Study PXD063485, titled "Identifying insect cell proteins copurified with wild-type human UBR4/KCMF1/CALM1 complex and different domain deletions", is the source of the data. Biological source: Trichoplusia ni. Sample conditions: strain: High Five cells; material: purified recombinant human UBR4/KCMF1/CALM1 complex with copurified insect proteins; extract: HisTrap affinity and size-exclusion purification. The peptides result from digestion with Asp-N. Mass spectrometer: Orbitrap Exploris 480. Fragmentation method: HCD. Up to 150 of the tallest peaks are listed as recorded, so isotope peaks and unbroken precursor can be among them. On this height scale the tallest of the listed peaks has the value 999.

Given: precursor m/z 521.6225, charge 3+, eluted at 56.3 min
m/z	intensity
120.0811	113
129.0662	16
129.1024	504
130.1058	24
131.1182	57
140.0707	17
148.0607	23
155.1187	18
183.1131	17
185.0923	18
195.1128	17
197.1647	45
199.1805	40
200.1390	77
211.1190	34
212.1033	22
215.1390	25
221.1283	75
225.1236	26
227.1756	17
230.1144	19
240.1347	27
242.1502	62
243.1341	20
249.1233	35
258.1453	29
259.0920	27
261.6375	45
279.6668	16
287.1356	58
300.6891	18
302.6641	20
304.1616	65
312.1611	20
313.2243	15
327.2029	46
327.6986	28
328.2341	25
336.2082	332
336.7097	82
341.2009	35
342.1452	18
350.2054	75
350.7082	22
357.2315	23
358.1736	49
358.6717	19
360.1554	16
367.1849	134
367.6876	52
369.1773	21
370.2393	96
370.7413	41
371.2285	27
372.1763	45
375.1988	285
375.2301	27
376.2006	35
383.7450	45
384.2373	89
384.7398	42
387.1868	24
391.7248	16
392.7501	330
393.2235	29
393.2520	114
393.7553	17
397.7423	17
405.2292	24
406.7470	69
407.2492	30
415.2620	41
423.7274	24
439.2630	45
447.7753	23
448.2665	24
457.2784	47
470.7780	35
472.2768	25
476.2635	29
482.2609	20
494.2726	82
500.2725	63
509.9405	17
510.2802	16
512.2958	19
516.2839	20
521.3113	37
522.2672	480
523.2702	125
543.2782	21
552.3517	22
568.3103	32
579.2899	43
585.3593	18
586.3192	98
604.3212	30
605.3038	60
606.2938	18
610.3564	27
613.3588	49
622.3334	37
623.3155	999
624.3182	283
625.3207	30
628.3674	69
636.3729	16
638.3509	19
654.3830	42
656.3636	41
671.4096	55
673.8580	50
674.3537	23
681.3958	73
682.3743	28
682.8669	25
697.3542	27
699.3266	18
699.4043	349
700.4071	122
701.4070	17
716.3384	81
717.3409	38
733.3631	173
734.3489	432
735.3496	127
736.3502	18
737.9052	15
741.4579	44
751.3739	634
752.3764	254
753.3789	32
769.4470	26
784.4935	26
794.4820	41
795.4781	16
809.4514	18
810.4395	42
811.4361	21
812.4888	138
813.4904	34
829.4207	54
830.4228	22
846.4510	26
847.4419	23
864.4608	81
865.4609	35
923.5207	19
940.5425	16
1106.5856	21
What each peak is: y1 (148.0607); y2 (304.1616); y3 (375.1988); y4^2 (261.6375); y5 (623.3155); y5^2 (312.1611); y6 (751.3739); y7 (864.4608); y9 (1106.5856); b2 (200.1390); b3 (328.2341); b4 (457.2784); b5 (586.3192); b6 (699.4043); b6^2 (350.2054); b7 (812.4888); b7^2 (406.7470); b8 (940.5425); b8^2 (470.7780); y2-NH3 (287.1356); y3-NH3 (358.1736); y5-H2O (605.3038); y5-NH3 (606.2938); y6-H2O (733.3631); y6-NH3 (734.3489); y6-H2O^2 (367.1849); y7-H2O (846.4510); y7-H2O^2 (423.7274); y11-NH3^2 (673.8580); y12-NH3^2 (737.9052); b2-NH3 (183.1131); b4-H2O (439.2630); b5-H2O (568.3103); b6-H2O (681.3958); b6-H2O^2 (341.2009); b7-H2O (794.4820); b7-H2O^2 (397.7423); b8-NH3 (923.5207); b9-H2O^2 (512.2958); a6 (671.4096); a7 (784.4935); LL-CO internal (199.1805); QT-H2O internal (212.1033); EL-CO internal (215.1390); TF-CO internal (221.1283); EL-H2O internal (225.1236); LL internal (227.1756); QT internal (230.1144); KE-H2O internal (240.1347); LQ internal (242.1502); EL internal (243.1341); TF internal (249.1233); KE internal (258.1453); EE internal (259.0920); KEE-H2O internal (369.1773); EEL internal (372.1763); KEE internal (387.1868); TFAR internal (476.2635); KEEL internal (500.2725); F immonium (120.0811); b6^2+i (350.7082); y6-H2O^2+i (367.6876); y3+i (376.2006); b7^2+i (407.2492); y5+i (624.3182); y5+2i (625.3207); y11-NH3^2+i (674.3537); b6+i (700.4071); b6+2i (701.4070); y6-NH3+i (735.3496); y6-NH3+2i (736.3502); y6+i (752.3764); y6+2i (753.3789); b7-H2O+i (795.4781); b7+i (813.4904); y7+i (865.4609)
Peptide: AKKEELLQTFARE
ID confidence: 0.98
Elemental formula: C69H115N19O22
Calculated monoisotopic mass: 1561.8464 Da
Share of listed intensity explained: 61%
Source protein: Ribosomal protein L19 (LOC113496638, A0A7E5VTX2)
Organism: Trichoplusia ni
Specificity: one end was not made by the enzyme
Stretches of unproven order: A1-K2